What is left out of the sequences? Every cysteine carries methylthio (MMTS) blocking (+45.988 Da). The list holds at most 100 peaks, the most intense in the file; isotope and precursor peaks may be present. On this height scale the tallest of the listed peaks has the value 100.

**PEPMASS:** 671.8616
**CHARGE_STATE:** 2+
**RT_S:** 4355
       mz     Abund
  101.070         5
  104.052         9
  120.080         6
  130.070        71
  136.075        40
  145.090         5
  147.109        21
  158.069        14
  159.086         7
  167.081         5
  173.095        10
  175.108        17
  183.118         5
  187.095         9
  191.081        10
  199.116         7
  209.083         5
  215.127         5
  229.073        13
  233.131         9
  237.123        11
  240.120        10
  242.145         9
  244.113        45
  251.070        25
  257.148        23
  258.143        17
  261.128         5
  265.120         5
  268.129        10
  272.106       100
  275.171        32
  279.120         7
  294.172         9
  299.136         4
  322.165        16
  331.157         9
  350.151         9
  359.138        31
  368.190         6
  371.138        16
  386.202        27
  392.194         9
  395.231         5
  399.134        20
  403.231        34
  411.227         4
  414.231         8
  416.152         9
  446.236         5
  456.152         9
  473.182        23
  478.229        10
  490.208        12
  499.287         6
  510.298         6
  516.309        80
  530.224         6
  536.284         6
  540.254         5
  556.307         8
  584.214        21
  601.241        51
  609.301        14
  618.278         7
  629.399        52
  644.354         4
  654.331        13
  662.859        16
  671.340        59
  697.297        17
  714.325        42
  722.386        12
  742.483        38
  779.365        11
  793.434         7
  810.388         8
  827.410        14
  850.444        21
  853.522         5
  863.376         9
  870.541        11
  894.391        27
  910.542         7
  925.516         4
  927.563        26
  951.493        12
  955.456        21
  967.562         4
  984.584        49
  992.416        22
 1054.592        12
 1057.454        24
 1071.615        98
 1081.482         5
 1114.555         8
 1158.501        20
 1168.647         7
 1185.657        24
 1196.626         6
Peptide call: [Delta:H(2)C(2)]-MNSGGQIILQQK (0.85)
Modifications: an acetaldehyde adduct on the N-terminus
Calculated monoisotopic mass: 1341.7075 Da
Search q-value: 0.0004
Precursor neutral mass: 1341.709 Da
Order not fixed by the main ion series: Q11-K12
Fragment assignments: b2 (272.11); y10 (1071.62); y4 (516.31); a1 (130.07); y5 (629.40); b6 (601.24); y9 (984.58); a2 (244.11); b7 (714.33); y6 (742.48); y3 (403.23); y2 (275.17); b3 (359.14); y3-NH3 (386.20); y8 (927.56); y11 (1185.66); b5 (473.18); b6-NH3 (584.21); b4-NH3 (399.13); b7-NH3 (697.30); y2-NH3 (258.14); p-H2O^2 (662.86); b8 (827.41); y10-NH3 (1054.59); y7 (870.54); b5-NH3 (456.15); immonium M (104.05); b8-NH3 (810.39); y8-NH3 (910.54); y4-NH3 (499.29); immonium Q (101.07); y7-NH3 (853.52); y9-NH3 (967.56)

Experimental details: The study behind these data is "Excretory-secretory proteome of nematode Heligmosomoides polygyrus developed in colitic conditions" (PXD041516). The sample was taken from Heligmosomoides polygyrus bakeri. The digestion used trypsin. Analysis was carried out on LTQ Orbitrap Elite.